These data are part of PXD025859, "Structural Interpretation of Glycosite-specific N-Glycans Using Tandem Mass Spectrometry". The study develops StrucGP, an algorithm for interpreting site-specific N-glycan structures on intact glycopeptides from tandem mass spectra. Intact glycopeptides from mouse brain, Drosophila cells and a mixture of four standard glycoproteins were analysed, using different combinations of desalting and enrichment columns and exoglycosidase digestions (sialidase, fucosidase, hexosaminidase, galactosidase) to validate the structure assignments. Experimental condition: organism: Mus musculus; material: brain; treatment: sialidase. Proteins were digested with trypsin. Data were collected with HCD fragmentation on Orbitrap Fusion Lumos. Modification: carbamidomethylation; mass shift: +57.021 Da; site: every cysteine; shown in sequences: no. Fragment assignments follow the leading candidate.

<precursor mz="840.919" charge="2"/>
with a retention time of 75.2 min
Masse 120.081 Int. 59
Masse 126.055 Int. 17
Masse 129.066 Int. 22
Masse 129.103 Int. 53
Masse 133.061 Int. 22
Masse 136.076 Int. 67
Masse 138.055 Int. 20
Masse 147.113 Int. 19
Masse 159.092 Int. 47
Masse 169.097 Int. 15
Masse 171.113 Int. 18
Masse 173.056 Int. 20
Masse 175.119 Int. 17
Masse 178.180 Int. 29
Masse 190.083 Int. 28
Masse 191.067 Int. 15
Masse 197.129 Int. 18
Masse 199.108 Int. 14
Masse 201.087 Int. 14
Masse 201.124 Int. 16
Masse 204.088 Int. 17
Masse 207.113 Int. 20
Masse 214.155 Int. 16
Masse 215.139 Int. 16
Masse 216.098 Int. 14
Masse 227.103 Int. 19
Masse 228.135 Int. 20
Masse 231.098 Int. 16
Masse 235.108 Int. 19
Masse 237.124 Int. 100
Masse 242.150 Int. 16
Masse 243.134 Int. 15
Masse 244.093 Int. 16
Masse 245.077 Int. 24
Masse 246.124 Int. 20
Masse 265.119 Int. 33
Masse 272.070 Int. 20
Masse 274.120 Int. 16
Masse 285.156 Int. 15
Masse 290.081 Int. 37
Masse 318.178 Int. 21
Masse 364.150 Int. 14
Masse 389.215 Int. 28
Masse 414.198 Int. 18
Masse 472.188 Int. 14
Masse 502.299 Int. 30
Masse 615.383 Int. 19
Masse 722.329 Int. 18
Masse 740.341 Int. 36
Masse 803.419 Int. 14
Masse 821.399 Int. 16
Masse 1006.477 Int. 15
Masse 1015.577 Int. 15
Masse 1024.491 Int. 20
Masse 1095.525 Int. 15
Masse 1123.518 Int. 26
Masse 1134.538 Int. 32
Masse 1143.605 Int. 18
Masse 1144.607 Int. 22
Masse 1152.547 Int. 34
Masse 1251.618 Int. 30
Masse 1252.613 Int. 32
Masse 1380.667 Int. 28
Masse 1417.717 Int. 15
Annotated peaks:
147.113  y1 +K
318.178  y3 +GN
389.215  y4 +A
502.299  y5 +L
615.383  y6 +I
1143.605  y11
265.119  b2 +TY
129.103  y1-H2O
237.124  a2
242.150  int LAG
414.198  int NAQ(+0.98)V
136.076  Imm-Y
159.092  Imm-W
1144.607  y11 isotope
Candidate: TYSWDNAQ(+0.98)VILAGNK (0.45); or TYSWDN(+0.98)AQVILAGNK (0.40)
These differ only in where the modification sits.
Source protein: Ras-related protein Rab-3C (Rab3c, P62823)
Location: 130-144
Observed mass: 1679.823 Da